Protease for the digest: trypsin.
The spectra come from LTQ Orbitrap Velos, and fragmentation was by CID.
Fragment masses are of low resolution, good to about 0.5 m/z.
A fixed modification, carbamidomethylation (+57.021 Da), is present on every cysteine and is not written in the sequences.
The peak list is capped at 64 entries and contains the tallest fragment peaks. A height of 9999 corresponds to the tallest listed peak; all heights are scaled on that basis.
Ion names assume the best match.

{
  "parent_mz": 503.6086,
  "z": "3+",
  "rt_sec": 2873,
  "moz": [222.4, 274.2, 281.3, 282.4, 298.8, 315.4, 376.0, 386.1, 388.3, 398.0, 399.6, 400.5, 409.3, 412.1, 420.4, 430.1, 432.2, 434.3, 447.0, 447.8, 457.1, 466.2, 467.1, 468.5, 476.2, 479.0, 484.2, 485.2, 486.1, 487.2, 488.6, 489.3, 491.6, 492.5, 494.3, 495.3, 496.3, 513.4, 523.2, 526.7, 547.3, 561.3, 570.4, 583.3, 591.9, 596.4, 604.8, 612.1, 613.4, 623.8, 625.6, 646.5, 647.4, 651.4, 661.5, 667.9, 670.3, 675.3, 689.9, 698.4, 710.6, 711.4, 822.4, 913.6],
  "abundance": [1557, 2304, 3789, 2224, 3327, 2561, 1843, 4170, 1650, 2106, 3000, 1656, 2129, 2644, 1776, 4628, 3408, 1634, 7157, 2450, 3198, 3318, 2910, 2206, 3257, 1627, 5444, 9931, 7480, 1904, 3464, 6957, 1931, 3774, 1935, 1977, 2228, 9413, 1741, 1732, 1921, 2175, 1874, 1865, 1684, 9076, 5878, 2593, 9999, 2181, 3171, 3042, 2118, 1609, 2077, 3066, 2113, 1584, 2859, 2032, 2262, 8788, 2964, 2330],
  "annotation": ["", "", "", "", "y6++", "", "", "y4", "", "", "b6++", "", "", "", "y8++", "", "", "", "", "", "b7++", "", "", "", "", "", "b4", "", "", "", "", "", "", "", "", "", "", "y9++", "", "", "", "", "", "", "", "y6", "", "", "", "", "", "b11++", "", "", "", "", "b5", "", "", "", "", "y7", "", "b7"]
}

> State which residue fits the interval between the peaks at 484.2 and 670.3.
It works out to 186.1, which fits tryptophan (W) (residue mass 186.1).

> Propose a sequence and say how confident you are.
EQLIWQDPLPAAK (99%)